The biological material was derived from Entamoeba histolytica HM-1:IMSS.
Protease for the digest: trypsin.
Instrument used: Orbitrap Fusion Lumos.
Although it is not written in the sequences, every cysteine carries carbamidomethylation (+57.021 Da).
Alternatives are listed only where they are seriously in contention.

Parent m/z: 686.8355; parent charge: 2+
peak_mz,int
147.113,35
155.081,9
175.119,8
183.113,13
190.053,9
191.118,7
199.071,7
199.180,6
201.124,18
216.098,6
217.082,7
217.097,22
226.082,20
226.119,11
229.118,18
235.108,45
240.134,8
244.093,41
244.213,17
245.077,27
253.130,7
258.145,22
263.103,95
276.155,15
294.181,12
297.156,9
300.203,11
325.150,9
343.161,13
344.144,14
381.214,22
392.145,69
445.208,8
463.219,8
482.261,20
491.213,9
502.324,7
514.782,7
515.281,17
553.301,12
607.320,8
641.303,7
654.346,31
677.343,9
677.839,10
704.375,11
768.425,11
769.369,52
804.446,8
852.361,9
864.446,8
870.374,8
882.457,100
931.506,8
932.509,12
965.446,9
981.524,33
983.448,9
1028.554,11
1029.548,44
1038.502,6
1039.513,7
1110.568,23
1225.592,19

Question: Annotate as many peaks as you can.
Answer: 147.113 y1+, 294.181 y2+, 381.214 y3+, 482.261 y4+, 553.301 y5+, 654.346 y6+, 769.369 y7+, 882.457 y8+, 981.524 y9+, 1110.568 y10+, 1225.592 y11+, 263.103 b2+, 392.145 b3+, 491.213 b4+, 864.446 y8-H2O+, 235.108 a2+, 463.219 a4+, 199.071 int. DT-H2O, 201.124 int. EV-CO, 217.082 int. DT, 229.118 int. EV, 245.077 int. DE, 344.144 int. DEV

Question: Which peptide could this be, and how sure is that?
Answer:
1. FDEVLDTATSFK (prob. 0.99)

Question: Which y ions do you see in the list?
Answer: y1, y2, y3, y4, y5, y6, y7, y8, y9, y10 and y11.

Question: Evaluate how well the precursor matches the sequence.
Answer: Referenced to the computed m/z of 686.8352, the error is +0.5 ppm.

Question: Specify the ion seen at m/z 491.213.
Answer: Peak m/z 491.213 -> b4+: the first 4 residues (FDEV), charge 1+.